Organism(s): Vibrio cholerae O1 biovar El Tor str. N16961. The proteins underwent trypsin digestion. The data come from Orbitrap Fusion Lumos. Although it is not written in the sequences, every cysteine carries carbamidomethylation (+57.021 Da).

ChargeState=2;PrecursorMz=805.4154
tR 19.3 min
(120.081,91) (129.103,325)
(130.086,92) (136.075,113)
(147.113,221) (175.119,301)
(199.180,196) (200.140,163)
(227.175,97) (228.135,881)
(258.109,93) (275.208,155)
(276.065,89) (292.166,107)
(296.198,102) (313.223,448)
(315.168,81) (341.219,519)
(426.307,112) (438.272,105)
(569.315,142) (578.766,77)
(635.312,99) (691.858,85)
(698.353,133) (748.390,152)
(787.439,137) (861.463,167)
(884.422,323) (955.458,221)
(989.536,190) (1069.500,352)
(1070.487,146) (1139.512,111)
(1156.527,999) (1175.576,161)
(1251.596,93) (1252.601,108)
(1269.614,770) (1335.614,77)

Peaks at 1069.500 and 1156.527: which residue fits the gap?
With a residue mass of 87.032, serine (S) matches the gap of 87.027.

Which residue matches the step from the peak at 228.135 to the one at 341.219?
The observed gap, 113.084, agrees with the residue mass of leucine or isoleucine (L/I), 113.084.

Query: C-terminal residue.
Residue: lysine (K).

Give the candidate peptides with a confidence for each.
GGLILSNAGEEMYKK
Estimated probability: 0.99

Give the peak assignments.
[(129.103, "y1-H2O"), (130.086, "y1-NH3"), (136.075, "Imm-Y"), (147.113, "y1"), (199.180, "internal-LI-CO"), (200.140, "a3"), (227.175, "internal-LI"), (228.135, "b3"), (258.109, "internal-AGE"), (275.208, "y2"), (292.166, "internal-YK"), (313.223, "a4"), (315.168, "internal-LSN"), (341.219, "b4"), (438.272, "y3"), (569.315, "y4"), (578.766, "y10(2+)"), (635.312, "y11(2+)"), (691.858, "y12(2+)"), (698.353, "y5"), (748.390, "y13(2+)"), (884.422, "y7"), (955.458, "y8"), (1069.500, "y9"), (1139.512, "y10-NH3"), (1156.527, "y10"), (1251.596, "y11-H2O"), (1252.601, "y11-NH3"), (1269.614, "y11"), (1335.614, "b13")]

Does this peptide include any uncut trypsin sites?
1 in total, after K14.

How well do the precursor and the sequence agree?
The calculated m/z equals 805.4163; accordingly, the error equals -1.2 ppm.

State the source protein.
Serine hydroxymethyltransferase 1 (glyA1, Q9KTG1), residues 236 to 250.

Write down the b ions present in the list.
b3, b4 and b13.